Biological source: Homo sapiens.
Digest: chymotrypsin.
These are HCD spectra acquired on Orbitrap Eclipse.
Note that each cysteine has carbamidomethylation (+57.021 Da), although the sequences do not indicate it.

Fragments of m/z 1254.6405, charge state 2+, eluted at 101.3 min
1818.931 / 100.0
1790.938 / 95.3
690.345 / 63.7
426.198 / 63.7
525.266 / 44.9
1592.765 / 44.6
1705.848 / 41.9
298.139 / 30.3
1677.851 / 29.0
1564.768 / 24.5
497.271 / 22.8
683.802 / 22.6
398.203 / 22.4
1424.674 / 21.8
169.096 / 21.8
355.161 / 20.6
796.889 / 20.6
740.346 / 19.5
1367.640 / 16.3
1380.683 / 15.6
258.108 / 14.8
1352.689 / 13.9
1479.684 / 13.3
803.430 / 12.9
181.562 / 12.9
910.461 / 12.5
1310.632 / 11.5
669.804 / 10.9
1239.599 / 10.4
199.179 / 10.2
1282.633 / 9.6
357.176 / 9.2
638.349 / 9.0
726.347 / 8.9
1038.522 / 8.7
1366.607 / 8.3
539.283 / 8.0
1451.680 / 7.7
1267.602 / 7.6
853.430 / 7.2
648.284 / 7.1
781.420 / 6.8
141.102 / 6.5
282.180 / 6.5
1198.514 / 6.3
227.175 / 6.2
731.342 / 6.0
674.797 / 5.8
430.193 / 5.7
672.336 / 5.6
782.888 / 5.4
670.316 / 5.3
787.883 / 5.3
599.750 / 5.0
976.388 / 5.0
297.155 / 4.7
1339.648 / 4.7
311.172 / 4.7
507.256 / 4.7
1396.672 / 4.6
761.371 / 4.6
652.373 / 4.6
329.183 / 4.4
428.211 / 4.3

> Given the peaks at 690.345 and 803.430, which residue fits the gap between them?
That is a gap of 113.085, so it matches leucine or isoleucine (L/I) (residue mass 113.084).

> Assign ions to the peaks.
m/z 690.345: y7
m/z 803.430: y8
m/z 227.175: b2
m/z 652.373: b6
m/z 781.420: b7
m/z 910.461: b8
m/z 1038.522: b10
m/z 1239.599: b13
m/z 1310.632: b14
m/z 1367.640: b15
m/z 1424.674: b16
m/z 761.371: b17^2
m/z 1592.765: b18
m/z 796.889: b18^2
m/z 1705.848: b19
m/z 853.430: b19^2
m/z 1818.931: b20
m/z 672.336: y7-H2O
m/z 787.883: b18-H2O^2
m/z 199.179: a2
m/z 1282.633: a14
m/z 1396.672: a16
m/z 1564.768: a18
m/z 1677.851: a19
m/z 1790.938: a20
m/z 258.108: internal EGA
m/z 282.180: internal PAL
m/z 298.139: internal PAE
m/z 355.161: internal PAEG
m/z 357.176: internal EGAV
m/z 426.198: internal PAEGA
m/z 525.266: internal PAEGAV

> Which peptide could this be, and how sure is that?
LLPDGREEGAGGSAGGPALLPAEGAVF - 0.99

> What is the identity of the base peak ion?
The ion observed at m/z 1818.931 is b20. It represents the first 20 residues (LLPDGREEGAGGSAGGPALL), charge 1+.

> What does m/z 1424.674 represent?
What appears at m/z 1424.674 is b16, namely the first 16 residues (LLPDGREEGAGGSAGG), charge 1+.

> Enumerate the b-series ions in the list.
b2, b6, b7, b8, b10, b13, b14, b15, b16, b17, b18, b19 and b20.

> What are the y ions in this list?
y7 and y8.